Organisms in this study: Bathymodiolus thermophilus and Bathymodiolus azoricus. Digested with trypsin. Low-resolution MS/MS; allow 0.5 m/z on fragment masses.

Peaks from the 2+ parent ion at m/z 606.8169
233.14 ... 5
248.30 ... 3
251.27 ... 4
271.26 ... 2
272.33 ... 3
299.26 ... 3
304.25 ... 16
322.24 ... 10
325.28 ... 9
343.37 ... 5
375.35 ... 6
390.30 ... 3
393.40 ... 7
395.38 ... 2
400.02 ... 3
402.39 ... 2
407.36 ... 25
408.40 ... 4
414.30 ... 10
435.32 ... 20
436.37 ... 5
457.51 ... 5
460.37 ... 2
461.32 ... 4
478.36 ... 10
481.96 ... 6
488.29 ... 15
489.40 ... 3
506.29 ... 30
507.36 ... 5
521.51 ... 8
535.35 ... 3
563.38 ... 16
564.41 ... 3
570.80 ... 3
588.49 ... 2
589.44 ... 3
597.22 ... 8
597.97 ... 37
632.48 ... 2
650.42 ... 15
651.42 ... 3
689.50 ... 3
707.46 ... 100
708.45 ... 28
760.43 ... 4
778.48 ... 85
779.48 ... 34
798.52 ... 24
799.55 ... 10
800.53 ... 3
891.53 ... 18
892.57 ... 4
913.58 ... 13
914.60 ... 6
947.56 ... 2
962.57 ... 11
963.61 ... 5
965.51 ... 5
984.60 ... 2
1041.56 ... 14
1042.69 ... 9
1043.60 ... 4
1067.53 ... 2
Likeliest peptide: YSAIAGSPAFTK
Certainty: near certain
Chemical formula: C56H85N13O17; Calculated mass: 1211.6186 Da; Error: +0.5 ppm; Explained intensity: 74%; Backbone bonds with an ion: 6 of 11; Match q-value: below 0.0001; Observed mass: 1211.619 Da; Order not shown by the fragments: Y1-S2, G6-A9, T11-K12
Matched peaks:
233.14 ... 5 "b2-18"
248.30 ... 3 "y2"
251.27 ... 4 "b2"
271.26 ... 2 "none"
272.33 ... 3 "none"
299.26 ... 3 "none"
304.25 ... 16 "b3-18"
322.24 ... 10 "b3"
325.28 ... 9 "none"
343.37 ... 5 "none"
375.35 ... 6 "none"
390.30 ... 3 "none"
393.40 ... 7 "none"
395.38 ... 2 "y3"
400.02 ... 3 "none"
402.39 ... 2 "none"
407.36 ... 25 "a4"
408.40 ... 4 "none"
414.30 ... 10 "none"
435.32 ... 20 "b4"
436.37 ... 5 "b4 M+1"
457.51 ... 5 "none"
460.37 ... 2 "none"
461.32 ... 4 "none"
478.36 ... 10 "a5"
481.96 ... 6 "y10^2"
488.29 ... 15 "b5-18"
489.40 ... 3 "b5-18 M+1"
506.29 ... 30 "b5"
507.36 ... 5 "b5 M+1"
521.51 ... 8 "none"
535.35 ... 3 "a6"
563.38 ... 16 "y5 or b6"
564.41 ... 3 "none"
570.80 ... 3 "none"
588.49 ... 2 "none"
589.44 ... 3 "none"
597.22 ... 8 "none"
597.97 ... 37 "precursor-18^2"
632.48 ... 2 "none"
650.42 ... 15 "y6 or b7"
651.42 ... 3 "none"
689.50 ... 3 "y7-18"
707.46 ... 100 "y7"
708.45 ... 28 "y7 M+1"
760.43 ... 4 "y8-18"
778.48 ... 85 "y8"
779.48 ... 34 "y8 M+1"
798.52 ... 24 "none"
799.55 ... 10 "none"
800.53 ... 3 "none"
891.53 ... 18 "y9"
892.57 ... 4 "y9 M+1"
913.58 ... 13 "none"
914.60 ... 6 "none"
947.56 ... 2 "b10-18"
962.57 ... 11 "y10"
963.61 ... 5 "y10 M+1"
965.51 ... 5 "b10"
984.60 ... 2 "none"
1041.56 ... 14 "none"
1042.69 ... 9 "none"
1043.60 ... 4 "none"
1067.53 ... 2 "none"